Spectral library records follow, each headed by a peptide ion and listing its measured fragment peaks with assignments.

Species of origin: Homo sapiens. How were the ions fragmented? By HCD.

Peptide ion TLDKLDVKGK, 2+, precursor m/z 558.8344
> 102.054; 8
> 110.071; 6
> 120.080; 21
> 129.102; 89 <y1-H2O>
> 130.086; 5 <y1-NH3>
> 136.075; 20
> 147.113; 9 <y1>
> 165.055; 11
> 166.086; 7
> 182.081; 31
> 186.123; 11 <y2-H2O>
> 187.144; 100 <a2>
> 200.091; 21
> 204.134; 39 <y2>
> 215.139; 27 <b2>
> 216.097; 6
> 226.118; 8
> 244.129; 21 <int DK>
> 295.165; 7
> 330.166; 11 <b3>
> 332.227; 17 <y3>
> 338.639; 6
> 347.151; 11
> 347.643; 5
> 356.158; 9
> 357.214; 7 <int LDK>
> 394.251; 7 <y7++>
> 402.670; 7
> 411.678; 6
> 431.296; 15 <y4>
> 442.761; 5 <y8-H2O++>
> 451.768; 18 <y8++>
> 464.888; 5
> 508.310; 17 <y9++>
> 509.949; 6
> 527.610; 4
> 536.622; 14
> 536.960; 6
> 546.322; 19 <y5>
> 549.828; 10 <precursor-H2O++>
> 550.338; 8
> 571.287; 7
> 573.788; 5
> 607.247; 12
> 637.841; 6
> 659.407; 34 <y6>
> 686.368; 18 <b6>
> 694.293; 13
> 699.411; 8
> 701.043; 5
> 707.317; 6
> 716.367; 8
> 758.335; 9
> 785.440; 14 <b7>
> 787.501; 16 <y7>
> 794.341; 8
> 822.337; 52
> 823.325; 7
> 829.462; 6
> 843.431; 8
> 902.528; 71 <y8>
> 907.425; 10
> 935.425; 8
> 953.354; 6
Match confidence: near certain